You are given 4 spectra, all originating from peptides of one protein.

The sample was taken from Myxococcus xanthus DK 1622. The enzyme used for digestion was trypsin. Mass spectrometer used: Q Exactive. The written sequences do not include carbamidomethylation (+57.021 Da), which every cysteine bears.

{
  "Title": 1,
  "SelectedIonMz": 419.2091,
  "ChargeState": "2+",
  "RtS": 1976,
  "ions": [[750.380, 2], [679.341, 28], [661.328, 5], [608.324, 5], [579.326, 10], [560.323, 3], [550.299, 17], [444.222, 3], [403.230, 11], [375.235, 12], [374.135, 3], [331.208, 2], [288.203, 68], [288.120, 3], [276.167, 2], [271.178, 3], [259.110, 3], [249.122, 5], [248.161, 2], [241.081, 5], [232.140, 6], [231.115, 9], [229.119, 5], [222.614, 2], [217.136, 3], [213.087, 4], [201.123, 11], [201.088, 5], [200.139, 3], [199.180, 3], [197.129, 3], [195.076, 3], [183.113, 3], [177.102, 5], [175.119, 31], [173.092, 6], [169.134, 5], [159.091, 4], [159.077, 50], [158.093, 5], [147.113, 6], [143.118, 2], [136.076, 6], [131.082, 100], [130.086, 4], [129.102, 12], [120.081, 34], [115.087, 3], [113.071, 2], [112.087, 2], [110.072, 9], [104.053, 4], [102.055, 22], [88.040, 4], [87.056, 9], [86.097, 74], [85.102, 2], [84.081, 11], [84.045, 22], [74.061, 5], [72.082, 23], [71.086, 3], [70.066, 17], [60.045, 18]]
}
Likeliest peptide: SAEFDLR, probability 0.99
Annotated peaks:
y1 175.119
y2 288.203
y3 403.230
y4 550.299
y5 679.341
y6 750.380
b2 159.077
b3 288.120
y1-NH3 158.093
y2-NH3 271.178
y5-H2O 661.328
a1 60.045
a2 131.082
internal-AE-CO 173.092
internal-AE 201.088
internal-DL-CO 201.123
internal-DL 229.119
E-H2O immonium 84.045
L/I immonium 86.097
D immonium 88.040
E immonium 102.055
R-NH3 immonium 112.087
F immonium 120.081

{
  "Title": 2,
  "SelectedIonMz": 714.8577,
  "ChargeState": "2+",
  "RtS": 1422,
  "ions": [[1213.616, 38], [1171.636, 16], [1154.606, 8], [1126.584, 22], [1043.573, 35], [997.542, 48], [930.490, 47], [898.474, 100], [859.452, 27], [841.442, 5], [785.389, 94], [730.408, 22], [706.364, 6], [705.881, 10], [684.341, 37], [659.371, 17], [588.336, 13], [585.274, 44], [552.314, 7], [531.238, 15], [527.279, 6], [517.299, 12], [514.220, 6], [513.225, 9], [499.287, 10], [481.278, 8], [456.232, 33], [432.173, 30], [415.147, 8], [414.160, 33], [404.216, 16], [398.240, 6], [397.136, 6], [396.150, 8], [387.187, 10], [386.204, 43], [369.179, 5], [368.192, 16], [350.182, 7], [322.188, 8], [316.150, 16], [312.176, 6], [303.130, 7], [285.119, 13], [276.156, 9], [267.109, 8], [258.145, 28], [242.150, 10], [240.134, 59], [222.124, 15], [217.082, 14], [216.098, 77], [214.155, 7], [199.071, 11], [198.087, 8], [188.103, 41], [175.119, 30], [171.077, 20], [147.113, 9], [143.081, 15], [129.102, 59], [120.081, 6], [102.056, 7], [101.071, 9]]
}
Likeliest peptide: NTSEVLTVEGSHR, probability 0.99
Annotated peaks:
y1 175.119
y2 312.176
y4 456.232
y5 585.274
y6 684.341
y7 785.389
y8 898.474
y9 997.542
y10 1126.584
y11 1213.616
b2 216.098
b3 303.130
b4 432.173
b5 531.238
b2-H2O 198.087
b2-NH3 199.071
b3-H2O 285.119
b4-H2O 414.160
b4-NH3 415.147
b5-H2O 513.225
a2 188.103
internal-SE 217.082
internal-SEV 316.150
internal-TVEG 387.187
E immonium 102.056
Probable co-eluting peptide: EKQLAEAAAIQEK (2+, m/z 714.89): y1 147.113, b2 258.145, y2 276.156, b3 386.204, y3 404.216, b4 499.287, y4 517.299, y5 588.336, y6 659.371, y7 730.408, b8 841.442, y8 859.452, y9 930.490, y10 1043.573, y11 1171.636

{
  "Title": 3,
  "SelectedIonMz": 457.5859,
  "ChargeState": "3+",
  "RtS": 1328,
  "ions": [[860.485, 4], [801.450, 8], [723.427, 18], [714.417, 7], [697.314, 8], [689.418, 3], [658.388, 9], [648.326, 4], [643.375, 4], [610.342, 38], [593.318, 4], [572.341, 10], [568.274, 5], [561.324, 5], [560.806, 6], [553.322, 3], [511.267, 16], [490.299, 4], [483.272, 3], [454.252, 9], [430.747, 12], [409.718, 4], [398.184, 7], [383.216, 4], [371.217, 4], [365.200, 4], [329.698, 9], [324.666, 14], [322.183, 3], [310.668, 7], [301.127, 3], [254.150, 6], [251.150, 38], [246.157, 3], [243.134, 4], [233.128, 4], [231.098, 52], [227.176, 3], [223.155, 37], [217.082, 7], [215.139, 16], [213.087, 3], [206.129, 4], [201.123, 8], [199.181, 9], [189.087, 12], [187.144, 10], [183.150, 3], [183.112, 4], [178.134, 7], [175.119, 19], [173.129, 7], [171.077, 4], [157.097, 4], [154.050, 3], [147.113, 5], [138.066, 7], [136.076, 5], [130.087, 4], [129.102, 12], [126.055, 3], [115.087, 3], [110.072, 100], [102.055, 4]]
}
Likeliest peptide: HLPYHLGVAHAR, probability 0.99
Annotated peaks:
y1 175.119
y2 246.157
y3 383.216
y4 454.252
y5 553.322
y6 610.342
y7 723.427
y8 860.485
y8++ 430.747
y10++ 560.806
b2 251.150
b4 511.267
b5 648.326
b5++ 324.666
b7++ 409.718
y6-NH3 593.318
a2 223.155
a4 483.272
internal-GV-CO 129.102
internal-GV 157.097
internal-YH 301.127
internal-PYH 398.184
H immonium 110.072
Y immonium 136.076

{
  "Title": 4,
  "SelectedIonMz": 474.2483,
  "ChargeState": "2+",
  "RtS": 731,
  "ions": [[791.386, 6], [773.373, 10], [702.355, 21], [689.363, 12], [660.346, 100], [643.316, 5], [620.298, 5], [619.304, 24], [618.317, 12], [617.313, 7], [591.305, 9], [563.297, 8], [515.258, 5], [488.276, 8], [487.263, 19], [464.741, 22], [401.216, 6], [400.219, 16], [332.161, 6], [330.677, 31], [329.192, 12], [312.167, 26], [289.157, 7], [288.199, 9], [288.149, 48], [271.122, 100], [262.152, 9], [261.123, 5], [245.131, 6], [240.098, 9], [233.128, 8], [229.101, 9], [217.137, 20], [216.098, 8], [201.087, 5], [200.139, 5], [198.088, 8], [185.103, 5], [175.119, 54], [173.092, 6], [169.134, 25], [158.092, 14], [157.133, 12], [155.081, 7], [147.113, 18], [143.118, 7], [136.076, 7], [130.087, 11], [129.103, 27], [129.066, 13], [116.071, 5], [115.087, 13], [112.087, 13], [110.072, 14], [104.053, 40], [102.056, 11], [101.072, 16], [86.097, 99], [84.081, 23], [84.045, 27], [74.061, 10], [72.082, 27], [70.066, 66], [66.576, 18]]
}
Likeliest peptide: MRPYAPGR, probability 0.95
Annotated peaks:
y1 175.119
y3 329.192
y5 563.297
y6 660.346
y6++ 330.677
b2 288.149
b5 619.304
b7 773.373
y1-NH3 158.092
y3-NH3 312.167
y6-NH3 643.316
y7-NH3++ 400.219
b2-NH3 271.122
a5 591.305
internal-PG 155.081
internal-PY-CO 233.128
internal-PY 261.123
internal-PYA 332.161
P immonium 70.066
M immonium 104.053
R-NH3 immonium 112.087
Y immonium 136.076

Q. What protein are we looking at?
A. Imidazolonepropionase (hutI, Q1D4A5).

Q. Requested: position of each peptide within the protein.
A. NTSEVLTVEGSHR (10-22), SAEFDLR (90-96), MRPYAPGR (304-311), HLPYHLGVAHAR (392-403).

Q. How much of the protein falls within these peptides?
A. covered=40; length=421 residues; coverage=10%